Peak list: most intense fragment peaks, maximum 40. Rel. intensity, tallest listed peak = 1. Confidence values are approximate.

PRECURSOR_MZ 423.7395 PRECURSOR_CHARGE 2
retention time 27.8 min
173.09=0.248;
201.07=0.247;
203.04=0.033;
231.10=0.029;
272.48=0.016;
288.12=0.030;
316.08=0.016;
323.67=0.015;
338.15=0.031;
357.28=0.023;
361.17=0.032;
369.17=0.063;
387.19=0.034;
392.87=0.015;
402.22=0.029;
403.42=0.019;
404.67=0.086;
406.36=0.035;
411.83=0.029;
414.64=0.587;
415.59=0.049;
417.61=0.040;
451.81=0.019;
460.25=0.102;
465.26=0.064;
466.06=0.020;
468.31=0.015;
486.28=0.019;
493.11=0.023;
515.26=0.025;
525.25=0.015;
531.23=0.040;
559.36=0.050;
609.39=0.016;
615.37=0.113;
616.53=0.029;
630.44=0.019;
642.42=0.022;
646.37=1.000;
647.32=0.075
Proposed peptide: TVSVVRAD - 99%
Modifications: none; Calculated monoisotopic mass: 845.4607 Da; Explained intensity: 75%; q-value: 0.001; Measured neutral mass: 845.464 Da
Assigned peaks:
| m/z | ion |
|---|---|
| 173.09 | a2 |
| 201.07 | b2 |
| 288.12 | b3 |
| 361.17 | y3 |
| 369.17 | b4-H2O |
| 387.19 | b4 |
| 414.64 | prec-H2O 2+ |
| 460.25 | y4 |
| 468.31 | b5-H2O |
| 486.28 | b5 |
| 559.36 | y5 |
| 642.42 | b6 |
| 646.37 | y6 |
| 647.32 | y6 iso1 |

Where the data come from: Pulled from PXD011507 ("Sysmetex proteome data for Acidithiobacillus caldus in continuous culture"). The sample was prepared from Acidithiobacillus caldus. Experimental condition: strain: DSM 8584; genome: GCF_000175575.2; setting: axenic continuous culture, 38 °C; medium: Mackintosh basal salt medium with 5 mM potassium tetrathionate, pH 2.0. Proteins were subjected to digestion with trypsin. The mass spectrometer used was LTQ Orbitrap Elite, with CID as the fragmentation method. Fragment tolerance: 0.5 m/z.